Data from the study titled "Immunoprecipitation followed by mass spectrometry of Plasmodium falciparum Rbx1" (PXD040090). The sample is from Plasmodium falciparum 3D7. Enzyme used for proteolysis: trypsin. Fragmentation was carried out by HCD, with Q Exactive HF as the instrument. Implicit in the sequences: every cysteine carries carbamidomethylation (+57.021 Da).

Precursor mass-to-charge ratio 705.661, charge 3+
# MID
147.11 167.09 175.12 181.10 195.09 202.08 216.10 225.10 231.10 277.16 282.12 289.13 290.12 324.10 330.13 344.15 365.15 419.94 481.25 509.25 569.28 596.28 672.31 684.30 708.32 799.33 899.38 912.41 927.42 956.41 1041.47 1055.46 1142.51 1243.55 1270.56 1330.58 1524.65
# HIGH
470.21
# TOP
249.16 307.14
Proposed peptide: LYSNIGHSTTELDDVYCK
Match confidence: high
Formula: C91H139N23O33S; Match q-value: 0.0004; From protein: Serine/threonine protein kinase VPS15, putative (PF3D7_0823000, Q8IB64); Cleavage: one end was not made by the enzyme; Order not fixed by the main ion series: L1-Y2, S3-H7, T10-E11
Peak annotations: 147.11: y1; 167.09: internal-GH-CO; 195.09: internal-GH; 202.08: internal-SN; 225.10: internal-HS; 231.10: internal-TE; 249.16: a2; 277.16: b2; 282.12: internal-GHS; 289.13: y2-H2O; 290.12: y2-NH3; 307.14: y2; 324.10: internal-YC; 330.13: internal-DDV; 344.15: internal-LDD; 470.21: y3; 569.28: y4; 684.30: y5; 799.33: y6; 912.41: y7; 1142.51: y9; 1243.55: y10; 1330.58: y11